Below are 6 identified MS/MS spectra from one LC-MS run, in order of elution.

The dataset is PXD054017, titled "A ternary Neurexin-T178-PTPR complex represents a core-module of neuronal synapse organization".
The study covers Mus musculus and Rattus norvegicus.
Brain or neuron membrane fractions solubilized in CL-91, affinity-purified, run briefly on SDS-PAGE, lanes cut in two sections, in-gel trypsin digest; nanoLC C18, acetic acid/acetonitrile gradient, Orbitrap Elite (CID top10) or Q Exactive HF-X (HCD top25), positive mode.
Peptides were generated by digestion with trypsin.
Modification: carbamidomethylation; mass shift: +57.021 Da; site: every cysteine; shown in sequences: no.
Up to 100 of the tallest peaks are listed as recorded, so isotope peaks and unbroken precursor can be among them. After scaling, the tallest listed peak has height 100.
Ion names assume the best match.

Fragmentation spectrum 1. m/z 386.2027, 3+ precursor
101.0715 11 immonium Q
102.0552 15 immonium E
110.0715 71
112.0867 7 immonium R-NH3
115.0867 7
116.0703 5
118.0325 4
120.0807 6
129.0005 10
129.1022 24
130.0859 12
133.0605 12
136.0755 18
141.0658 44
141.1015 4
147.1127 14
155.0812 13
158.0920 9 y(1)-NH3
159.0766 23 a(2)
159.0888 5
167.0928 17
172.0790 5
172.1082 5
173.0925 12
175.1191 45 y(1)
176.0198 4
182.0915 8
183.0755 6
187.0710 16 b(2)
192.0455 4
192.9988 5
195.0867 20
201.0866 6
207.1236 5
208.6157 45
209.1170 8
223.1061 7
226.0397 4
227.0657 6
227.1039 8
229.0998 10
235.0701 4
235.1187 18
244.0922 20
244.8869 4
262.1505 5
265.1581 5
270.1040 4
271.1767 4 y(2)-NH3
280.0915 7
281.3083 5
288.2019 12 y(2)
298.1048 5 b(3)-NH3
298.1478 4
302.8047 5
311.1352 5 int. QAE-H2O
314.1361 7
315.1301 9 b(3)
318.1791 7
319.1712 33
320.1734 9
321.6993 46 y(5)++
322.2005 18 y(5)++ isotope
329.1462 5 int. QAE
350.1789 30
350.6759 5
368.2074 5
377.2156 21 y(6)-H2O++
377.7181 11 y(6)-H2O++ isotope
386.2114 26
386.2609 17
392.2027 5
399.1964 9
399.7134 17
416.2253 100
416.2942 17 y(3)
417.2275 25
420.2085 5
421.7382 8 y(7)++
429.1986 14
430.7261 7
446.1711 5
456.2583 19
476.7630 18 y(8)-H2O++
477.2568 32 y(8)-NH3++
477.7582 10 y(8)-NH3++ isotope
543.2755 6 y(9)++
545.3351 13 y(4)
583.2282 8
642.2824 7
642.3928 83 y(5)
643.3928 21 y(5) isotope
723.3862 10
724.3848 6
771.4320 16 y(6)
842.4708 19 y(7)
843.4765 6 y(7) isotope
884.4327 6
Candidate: ADQAEPEKLR, very high, 99%
Calculated mass: 1155.5884 Da
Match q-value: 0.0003

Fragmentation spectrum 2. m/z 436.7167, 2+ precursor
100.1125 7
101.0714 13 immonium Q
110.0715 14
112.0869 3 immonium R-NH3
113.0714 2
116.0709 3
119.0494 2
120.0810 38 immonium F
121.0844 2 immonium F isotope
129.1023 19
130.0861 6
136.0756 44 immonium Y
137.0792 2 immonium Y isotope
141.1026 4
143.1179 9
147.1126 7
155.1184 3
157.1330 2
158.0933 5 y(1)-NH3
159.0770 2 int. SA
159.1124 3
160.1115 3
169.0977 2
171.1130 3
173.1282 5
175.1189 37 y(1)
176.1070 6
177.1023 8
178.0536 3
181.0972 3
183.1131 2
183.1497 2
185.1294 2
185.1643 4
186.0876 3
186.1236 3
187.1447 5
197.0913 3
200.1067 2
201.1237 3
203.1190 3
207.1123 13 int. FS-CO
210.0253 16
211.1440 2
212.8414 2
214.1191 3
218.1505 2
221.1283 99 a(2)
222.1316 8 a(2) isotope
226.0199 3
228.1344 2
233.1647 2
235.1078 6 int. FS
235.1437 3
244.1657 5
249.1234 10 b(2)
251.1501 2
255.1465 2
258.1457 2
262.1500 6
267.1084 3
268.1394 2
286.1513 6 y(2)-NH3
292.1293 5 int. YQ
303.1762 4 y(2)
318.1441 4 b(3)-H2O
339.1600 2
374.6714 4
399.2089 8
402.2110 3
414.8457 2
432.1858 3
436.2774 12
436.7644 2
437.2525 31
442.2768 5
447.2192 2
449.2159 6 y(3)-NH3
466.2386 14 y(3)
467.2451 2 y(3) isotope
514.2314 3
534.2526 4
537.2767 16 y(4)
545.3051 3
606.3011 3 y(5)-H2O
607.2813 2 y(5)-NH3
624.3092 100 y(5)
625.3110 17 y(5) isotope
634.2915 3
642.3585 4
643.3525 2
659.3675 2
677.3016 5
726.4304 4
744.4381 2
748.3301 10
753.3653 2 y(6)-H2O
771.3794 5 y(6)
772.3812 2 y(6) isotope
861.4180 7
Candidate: TFSAYQR, very high, 99%
Calculated mass: 871.4188 Da
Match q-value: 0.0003

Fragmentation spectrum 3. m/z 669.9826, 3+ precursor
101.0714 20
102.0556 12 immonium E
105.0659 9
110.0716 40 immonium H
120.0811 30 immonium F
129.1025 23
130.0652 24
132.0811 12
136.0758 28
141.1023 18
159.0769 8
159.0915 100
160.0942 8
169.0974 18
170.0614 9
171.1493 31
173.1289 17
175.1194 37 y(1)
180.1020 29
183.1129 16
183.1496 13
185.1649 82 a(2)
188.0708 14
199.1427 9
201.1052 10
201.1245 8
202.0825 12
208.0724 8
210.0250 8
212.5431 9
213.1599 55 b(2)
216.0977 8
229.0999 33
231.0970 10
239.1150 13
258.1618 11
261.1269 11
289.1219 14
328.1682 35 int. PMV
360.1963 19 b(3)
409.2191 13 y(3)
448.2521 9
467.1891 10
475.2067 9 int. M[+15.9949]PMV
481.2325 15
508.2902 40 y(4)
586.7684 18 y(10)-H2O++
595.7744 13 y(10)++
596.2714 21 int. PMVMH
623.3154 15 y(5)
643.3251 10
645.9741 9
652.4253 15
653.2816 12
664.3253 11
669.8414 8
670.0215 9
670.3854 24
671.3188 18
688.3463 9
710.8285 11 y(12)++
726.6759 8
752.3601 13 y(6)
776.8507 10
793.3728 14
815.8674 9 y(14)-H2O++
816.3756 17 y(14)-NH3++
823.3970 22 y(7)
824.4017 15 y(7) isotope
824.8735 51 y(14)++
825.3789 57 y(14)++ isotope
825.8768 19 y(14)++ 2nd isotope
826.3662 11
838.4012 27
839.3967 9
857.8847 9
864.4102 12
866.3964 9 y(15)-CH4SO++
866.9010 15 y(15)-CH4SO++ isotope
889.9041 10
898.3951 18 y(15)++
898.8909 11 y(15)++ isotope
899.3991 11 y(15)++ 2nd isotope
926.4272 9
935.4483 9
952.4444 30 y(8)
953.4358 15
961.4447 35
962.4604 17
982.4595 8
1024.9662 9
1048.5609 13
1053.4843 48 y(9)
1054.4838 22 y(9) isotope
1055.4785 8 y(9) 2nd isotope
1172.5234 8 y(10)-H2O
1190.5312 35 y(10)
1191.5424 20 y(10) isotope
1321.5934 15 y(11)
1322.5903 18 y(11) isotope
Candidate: VIM[+15.9949]PMVMHTEAEDVSFR, very high, 99%
Calculated mass: 2006.9264 Da
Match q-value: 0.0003

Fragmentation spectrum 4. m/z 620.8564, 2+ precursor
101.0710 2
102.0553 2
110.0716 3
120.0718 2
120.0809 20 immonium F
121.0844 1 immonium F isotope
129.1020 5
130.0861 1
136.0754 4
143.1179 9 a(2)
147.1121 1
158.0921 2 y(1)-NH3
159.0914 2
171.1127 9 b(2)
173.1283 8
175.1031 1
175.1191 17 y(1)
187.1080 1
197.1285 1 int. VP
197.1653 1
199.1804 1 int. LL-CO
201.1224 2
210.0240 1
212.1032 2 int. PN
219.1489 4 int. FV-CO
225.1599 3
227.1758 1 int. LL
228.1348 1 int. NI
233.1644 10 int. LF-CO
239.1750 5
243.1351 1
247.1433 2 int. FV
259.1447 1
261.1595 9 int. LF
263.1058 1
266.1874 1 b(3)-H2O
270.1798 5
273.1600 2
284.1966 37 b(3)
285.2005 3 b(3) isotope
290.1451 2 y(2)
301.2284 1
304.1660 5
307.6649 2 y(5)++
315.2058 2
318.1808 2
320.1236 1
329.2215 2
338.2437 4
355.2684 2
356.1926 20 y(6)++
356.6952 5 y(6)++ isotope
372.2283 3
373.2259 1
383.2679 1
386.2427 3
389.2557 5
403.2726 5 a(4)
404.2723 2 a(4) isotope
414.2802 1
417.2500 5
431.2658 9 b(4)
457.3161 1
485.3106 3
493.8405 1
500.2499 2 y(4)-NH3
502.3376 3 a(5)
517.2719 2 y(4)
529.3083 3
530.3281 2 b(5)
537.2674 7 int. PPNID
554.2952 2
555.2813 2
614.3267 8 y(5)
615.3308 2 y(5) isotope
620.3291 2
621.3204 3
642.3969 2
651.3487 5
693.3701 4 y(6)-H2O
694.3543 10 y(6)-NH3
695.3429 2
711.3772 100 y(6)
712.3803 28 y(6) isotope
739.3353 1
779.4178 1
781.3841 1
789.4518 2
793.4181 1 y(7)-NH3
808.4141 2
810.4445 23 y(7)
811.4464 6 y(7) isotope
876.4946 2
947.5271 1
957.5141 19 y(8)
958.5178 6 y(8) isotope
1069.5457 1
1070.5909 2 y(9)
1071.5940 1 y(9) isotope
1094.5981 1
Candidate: GLLFVPPNIDR, very high, 99%
Calculated mass: 1239.6976 Da
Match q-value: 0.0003

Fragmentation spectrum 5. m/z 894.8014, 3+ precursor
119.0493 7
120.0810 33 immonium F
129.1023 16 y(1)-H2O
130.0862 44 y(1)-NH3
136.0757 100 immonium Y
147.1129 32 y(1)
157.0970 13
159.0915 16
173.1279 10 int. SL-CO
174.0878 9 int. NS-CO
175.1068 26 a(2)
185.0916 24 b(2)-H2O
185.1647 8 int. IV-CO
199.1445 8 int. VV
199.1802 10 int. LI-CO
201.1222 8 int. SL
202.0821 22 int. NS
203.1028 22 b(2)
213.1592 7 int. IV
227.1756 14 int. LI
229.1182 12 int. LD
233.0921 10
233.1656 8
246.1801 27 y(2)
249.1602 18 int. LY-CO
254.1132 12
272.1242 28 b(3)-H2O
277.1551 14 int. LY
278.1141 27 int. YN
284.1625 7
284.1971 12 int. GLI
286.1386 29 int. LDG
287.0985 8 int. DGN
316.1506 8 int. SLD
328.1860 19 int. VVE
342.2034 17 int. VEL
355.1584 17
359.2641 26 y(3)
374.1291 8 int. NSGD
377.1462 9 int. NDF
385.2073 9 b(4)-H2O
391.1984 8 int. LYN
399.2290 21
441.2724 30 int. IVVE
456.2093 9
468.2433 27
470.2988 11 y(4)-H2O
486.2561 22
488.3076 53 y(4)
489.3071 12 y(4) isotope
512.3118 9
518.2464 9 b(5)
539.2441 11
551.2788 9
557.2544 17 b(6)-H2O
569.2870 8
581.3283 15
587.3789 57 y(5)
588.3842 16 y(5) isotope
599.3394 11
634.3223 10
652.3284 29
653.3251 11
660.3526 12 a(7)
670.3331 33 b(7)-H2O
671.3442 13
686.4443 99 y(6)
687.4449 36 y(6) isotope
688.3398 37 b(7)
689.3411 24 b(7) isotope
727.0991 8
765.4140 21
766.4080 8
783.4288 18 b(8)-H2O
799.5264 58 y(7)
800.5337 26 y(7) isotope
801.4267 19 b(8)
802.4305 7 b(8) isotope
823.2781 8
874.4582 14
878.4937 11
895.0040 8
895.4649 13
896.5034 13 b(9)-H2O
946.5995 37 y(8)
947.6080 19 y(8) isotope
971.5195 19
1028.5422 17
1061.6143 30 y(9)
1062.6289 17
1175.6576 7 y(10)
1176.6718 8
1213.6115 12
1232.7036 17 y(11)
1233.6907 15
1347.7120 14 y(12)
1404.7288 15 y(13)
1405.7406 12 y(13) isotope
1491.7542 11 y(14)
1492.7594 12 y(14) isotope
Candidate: TTSLDGLILYNSGDGNDFIVVELVK, very high, 99%
Calculated mass: 2681.3800 Da
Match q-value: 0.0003

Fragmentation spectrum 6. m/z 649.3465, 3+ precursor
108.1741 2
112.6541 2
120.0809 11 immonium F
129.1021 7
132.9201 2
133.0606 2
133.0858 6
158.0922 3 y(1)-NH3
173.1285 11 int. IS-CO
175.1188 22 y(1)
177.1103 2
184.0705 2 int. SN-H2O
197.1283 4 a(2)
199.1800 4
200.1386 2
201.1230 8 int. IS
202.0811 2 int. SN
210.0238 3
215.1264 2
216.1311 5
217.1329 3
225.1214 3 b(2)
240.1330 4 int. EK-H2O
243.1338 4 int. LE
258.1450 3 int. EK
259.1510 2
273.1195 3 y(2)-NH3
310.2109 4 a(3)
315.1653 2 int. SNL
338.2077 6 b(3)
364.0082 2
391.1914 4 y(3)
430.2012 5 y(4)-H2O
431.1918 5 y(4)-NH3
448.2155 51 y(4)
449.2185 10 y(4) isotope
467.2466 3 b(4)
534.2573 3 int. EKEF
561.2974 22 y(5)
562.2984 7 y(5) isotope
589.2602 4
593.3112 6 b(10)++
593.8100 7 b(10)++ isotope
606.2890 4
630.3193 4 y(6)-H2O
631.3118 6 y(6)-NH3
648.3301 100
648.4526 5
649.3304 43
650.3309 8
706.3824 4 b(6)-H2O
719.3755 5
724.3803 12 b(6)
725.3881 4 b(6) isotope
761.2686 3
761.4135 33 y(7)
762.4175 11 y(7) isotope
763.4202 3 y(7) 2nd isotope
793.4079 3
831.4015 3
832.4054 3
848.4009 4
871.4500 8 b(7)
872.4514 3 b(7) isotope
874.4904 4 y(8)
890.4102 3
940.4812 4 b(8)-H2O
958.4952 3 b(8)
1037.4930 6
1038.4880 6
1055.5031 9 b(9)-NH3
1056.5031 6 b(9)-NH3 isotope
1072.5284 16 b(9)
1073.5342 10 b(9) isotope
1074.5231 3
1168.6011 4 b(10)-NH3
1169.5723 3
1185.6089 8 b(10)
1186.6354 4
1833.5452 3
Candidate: [-17.0265]-QLLEKEFSNLISLGTDR, very high, 99%
Calculated mass: 1945.0157 Da
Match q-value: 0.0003